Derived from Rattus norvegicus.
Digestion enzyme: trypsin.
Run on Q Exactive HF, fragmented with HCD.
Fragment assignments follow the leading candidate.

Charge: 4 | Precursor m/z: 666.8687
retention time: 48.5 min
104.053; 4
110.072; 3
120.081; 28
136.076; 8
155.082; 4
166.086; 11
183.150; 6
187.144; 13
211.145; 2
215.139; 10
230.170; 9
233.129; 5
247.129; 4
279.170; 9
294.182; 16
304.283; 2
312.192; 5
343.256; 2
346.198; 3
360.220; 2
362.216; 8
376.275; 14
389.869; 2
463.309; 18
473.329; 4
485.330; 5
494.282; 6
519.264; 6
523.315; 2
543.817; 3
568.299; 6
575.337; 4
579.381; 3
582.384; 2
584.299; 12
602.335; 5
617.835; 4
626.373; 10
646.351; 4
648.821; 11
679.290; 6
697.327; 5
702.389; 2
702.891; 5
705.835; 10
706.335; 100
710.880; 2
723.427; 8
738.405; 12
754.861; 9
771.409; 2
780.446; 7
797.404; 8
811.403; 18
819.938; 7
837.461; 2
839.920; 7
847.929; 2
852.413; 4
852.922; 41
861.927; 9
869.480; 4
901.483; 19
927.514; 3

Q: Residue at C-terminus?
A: Lysine (K).

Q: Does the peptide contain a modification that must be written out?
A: Yes, this peptide has a TMT 6/10/11-plex tag on the N-terminus and a TMT 6/10/11-plex tag on K20.

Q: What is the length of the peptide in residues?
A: Its length is 20 residues.

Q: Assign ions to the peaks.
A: 376.275 [y1 +K[+229.1629]], 463.309 [y2 +S], 626.373 [y3 +Y], 723.427 [y4 +P], 362.216 [y4++], 780.446 [y5 +G], 927.514 [y6 +F], 343.256 [b1 +[+229.1629]-I], 901.483 [b6], 568.299 [b8++ +PH], 617.835 [b9++ +V], 646.351 [b10++ +G], 702.891 [b11++ +L], 738.405 [b12++ +A], 819.938 [b13++ +Y], 869.480 [b14++ +V], 110.072 [imm H], 120.081 [imm F], 136.076 [imm Y], 230.170 [tag ion]

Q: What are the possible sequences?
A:
* [+229.1629]-ISQVEDPHVGLAYVFGPYSK[+229.1629] (confidence 0.99)

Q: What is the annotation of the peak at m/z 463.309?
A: Assignment for m/z 463.309: y2, i.e. the last 2 residues (SK), charge 1+.